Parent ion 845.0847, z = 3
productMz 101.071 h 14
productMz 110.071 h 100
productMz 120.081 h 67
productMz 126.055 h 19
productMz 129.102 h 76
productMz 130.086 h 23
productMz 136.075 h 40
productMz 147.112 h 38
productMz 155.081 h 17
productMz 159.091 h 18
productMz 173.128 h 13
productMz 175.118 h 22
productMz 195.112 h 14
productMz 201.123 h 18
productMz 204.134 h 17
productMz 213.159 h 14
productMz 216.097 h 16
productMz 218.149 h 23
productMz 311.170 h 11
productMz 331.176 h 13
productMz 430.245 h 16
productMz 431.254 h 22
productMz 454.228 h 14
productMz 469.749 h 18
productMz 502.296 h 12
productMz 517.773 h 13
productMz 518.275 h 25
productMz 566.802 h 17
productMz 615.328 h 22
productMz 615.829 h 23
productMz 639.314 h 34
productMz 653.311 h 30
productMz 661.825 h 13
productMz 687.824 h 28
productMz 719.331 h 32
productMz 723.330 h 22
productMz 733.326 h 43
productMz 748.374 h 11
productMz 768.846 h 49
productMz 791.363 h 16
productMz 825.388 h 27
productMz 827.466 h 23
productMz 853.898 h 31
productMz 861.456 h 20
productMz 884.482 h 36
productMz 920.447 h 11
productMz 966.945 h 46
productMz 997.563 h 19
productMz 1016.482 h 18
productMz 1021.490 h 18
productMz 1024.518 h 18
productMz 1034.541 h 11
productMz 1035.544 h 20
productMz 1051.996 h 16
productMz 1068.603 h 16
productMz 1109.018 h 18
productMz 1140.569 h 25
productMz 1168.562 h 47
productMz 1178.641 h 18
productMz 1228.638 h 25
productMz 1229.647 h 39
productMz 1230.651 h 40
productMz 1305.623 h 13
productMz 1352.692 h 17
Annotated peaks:
- Imm-H, 110.071
- y1-H2O, 129.102
- Imm-F, 120.081
- b13++, 768.846
- b10, 1168.562
- b17++, 966.945
- b12++, 733.326
- Imm-Y, 136.075
- y1, 147.112
- y9, 884.482
- b15++, 853.898
- b11++, 653.311
- b14++, 825.388
- a10, 1140.569
- y12, 1228.638
- y2, 218.149
- y8, 827.466
- y1-NH3, 130.086
- y4, 431.254
- y10, 997.563
- b9, 1021.490
- b20++, 1109.018
- y2-NH3, 201.123
- b18++, 1016.482
- internal GP, 155.081
- b19++, 1051.996
- y11, 1068.603
- b11, 1305.623
- y5, 502.296
- y14-NH3++, 748.374
- b8, 920.447
Likeliest peptide: YEDLRGSVTFHC(cam)ALGPEVANVAK (99%)
Theoretical neutral mass: 2532.2431 Da
Precursor error: -4.3 ppm
Explained intensity: 60%
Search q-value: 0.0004
Protein: Polymeric immunoglobulin receptor (PIGR, P01833)
Location: 246-268
Order not fixed by the main ion series: Y1-V8, P16-E17

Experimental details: The study's record names Mycobacterium tuberculosis and Homo sapiens. Experimental condition: extract: FASP tryptic digest. The protein sample was treated with trypsin for digestion. How were the spectra acquired? On Q Exactive, using HCD.